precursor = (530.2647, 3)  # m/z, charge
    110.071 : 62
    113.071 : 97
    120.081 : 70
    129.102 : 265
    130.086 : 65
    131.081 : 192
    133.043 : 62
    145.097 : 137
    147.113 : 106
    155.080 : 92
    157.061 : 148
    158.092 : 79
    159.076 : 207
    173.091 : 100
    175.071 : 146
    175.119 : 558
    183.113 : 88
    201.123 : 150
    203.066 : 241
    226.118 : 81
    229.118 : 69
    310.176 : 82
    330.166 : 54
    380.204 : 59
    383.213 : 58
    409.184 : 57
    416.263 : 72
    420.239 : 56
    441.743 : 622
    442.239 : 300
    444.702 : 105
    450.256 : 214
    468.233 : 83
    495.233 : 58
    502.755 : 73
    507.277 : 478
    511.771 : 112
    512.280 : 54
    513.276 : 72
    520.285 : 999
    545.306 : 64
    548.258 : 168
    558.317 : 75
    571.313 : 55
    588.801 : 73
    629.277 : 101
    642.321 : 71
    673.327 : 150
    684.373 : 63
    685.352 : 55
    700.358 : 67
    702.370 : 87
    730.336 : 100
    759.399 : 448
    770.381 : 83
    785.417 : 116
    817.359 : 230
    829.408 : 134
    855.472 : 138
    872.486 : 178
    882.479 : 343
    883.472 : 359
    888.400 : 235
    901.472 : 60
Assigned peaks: 129.102 is y1-H2O | 130.086 is y1-NH3 | 147.113 is y1 | 175.071 is a2 | 203.066 is b2 | 380.204 is y8++ | 558.317 is y5 | 684.373 is y7-H2O | 685.352 is y7-NH3 | 702.370 is y7 | 759.399 is y8 | 872.486 is y9
Matches:
* SDANTDLIGGSPKGEK (confidence 90%)
Modifications: none
Molecular formula: C65H109N19O27
Bond coverage: 6 of 15
Source protein: Monocarboxylate transporter 1 (Slc16a1, P53986)
Neutral mass: 1587.772 Da
Order not fixed by the main ion series: S1-D2, A3-L7, G10-S11, P12-E15

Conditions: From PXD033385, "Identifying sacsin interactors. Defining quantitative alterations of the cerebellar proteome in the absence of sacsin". Species in the dataset: Homo sapiens and Mus musculus. The protease here was trypsin. Fragmentation = HCD.